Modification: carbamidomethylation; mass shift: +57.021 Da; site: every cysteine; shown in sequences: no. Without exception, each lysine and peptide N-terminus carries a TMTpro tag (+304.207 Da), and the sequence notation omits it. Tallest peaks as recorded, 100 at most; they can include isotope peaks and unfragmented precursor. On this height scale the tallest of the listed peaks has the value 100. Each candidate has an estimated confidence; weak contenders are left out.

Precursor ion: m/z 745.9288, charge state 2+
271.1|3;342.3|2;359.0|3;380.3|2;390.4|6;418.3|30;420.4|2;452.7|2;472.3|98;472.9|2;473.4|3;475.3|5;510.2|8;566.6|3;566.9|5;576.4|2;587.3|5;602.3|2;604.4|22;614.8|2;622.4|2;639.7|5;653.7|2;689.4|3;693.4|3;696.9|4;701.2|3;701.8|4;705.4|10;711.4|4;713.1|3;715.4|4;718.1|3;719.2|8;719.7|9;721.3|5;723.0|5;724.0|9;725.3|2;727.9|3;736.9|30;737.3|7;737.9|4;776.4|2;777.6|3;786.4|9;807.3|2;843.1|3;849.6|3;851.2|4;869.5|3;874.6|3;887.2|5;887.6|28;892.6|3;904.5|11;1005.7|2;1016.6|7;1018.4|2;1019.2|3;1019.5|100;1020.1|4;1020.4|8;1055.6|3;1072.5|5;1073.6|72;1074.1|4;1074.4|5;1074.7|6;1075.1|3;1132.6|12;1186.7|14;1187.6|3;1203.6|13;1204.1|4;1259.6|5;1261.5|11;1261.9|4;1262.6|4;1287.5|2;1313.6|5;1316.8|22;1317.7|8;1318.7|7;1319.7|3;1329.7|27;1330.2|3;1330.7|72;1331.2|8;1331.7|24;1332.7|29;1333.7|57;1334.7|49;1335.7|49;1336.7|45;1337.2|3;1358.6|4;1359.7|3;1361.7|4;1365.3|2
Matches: {"LGETAQDLALR": "99%"}
Monoisotopic mass: 1489.8425 Da
Mass error: +0.4 ppm
Cleavages seen: 10 of 10
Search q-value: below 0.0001
Order not fixed by the main ion series: none
Peak identities:
1019.5  b_7
472.3  y_4
1073.6  y_10
736.9  precursor-H2O(2+)
418.3  b_1
887.6  y_8
1316.8  b_10
604.4  b_3
1186.7  b_9-NH3
1203.6  b_9
1132.6  b_8
904.5  b_6
705.4  b_4
786.4  y_7
1317.7  b_10 13C
1016.6  y_9
390.4  a_1
475.3  b_2
587.3  y_5
715.4  y_6
1187.6  b_9-NH3 13C
1055.6  y_10-H2O
869.5  y_8-H2O
576.4  a_3
776.4  b_5
342.3  y_3-NH3

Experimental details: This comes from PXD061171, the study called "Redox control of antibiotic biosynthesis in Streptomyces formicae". Source organism: Streptomyces formicae. The sample: material: whole-cell biomass; medium: SFM agar; time: 5 days growth. Peptides were produced with trypsin as the protease. Instrument: Orbitrap Eclipse (fragmentation by CID). The fragment scans are low resolution (about ±0.5 m/z).